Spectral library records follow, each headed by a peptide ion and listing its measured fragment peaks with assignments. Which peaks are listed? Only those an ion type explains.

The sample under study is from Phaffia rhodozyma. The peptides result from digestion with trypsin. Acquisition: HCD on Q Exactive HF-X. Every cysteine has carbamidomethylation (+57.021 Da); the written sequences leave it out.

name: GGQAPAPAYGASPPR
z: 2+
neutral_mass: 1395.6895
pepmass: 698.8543
No.	MZ	rel_int [%]	Annotation
1	115.050	11.3	b2
2	136.076	9.0	imm(Y)
3	175.119	26.8	y1
4	198.087	12.8	internal GAS-H2O
5	215.114	12.9	a3
6	216.098	100.0	internal GAS
7	243.109	69.6	b3
8	297.120	4.7	b4-NH3
9	314.146	25.1	b4
10	352.197	4.7	y3-NH3
11	369.224	8.5	y3
12	456.255	4.9	y4
13	458.237	24.7	y9(2+)
14	465.208	4.9	b6-NH3
15	482.234	6.2	b6
16	542.285	10.1	y11(2+)
17	569.293	6.5	y12-NH3(2+)
18	577.797	4.6	y12(2+)
19	584.314	9.3	y6
20	747.375	8.4	y7
21	915.467	44.2	y9
22	986.503	8.0	y10
23	1083.558	89.2	y11
24	1154.591	8.6	y12
END
Probability: 0.99

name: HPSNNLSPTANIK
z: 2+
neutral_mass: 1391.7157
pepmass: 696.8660
No.	MZ	rel_int [%]	Annotation
1	110.072	19.7	imm(H)
2	129.102	15.6	y1-H2O
3	130.086	8.5	y1-NH3
4	147.113	29.4	y1
5	235.119	100.0	b2
6	374.239	9.5	y3
7	384.189	11.9	internal PTAN
8	628.337	23.8	y12(2+)
9	643.376	20.2	y6
10	687.859	76.2	parent-H2O(2+)
11	730.407	19.8	y7
12	732.339	11.9	b7-H2O
13	750.352	9.9	b7
14	1115.519	9.6	b11-H2O
15	1158.611	23.2	y11
16	1255.668	10.0	y12
END
Probability: 0.99

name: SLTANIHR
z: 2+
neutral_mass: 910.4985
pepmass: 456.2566
No.	MZ	rel_int [%]	Annotation
1	110.072	4.3	imm(H)
2	112.087	1.0	imm(R-NH3)
3	145.097	5.7	internal TA-CO
4	155.082	2.2	internal TA-H2O
5	158.092	1.5	y1-NH3
6	173.092	6.7	internal TA
7	173.128	100.0	a2
8	175.119	21.6	y1
9	186.087	1.1	internal AN
10	187.144	1.4	internal LT-CO
11	197.128	1.0	internal LT-H2O
12	201.123	27.9	b2
13	215.139	1.8	internal LT
14	269.125	1.1	internal TAN-H2O
15	270.157	1.9	y4(2+)
16	284.160	5.6	b3-H2O
17	287.135	2.1	internal TAN
18	294.167	1.1	y2-H2O
19	295.151	2.3	y2-NH3
20	302.171	5.5	b3
21	305.675	4.6	y5(2+)
22	312.178	11.5	y2
23	347.193	6.5	y6-H2O(2+)
24	355.197	2.5	b4-H2O
25	356.198	13.9	y6(2+)
26	403.733	1.8	y7-H2O(2+)
27	412.741	1.6	y7(2+)
28	425.261	8.7	y3
29	447.252	5.3	parent-H2O(2+)
30	469.242	1.5	b5-H2O
31	522.279	3.5	y4-NH3
32	539.305	26.6	y4
33	593.315	2.0	y5-NH3
34	610.342	31.0	y5
35	693.377	2.8	y6-H2O
36	694.363	5.3	y6-NH3
37	711.389	75.8	y6
END
Probability: 0.99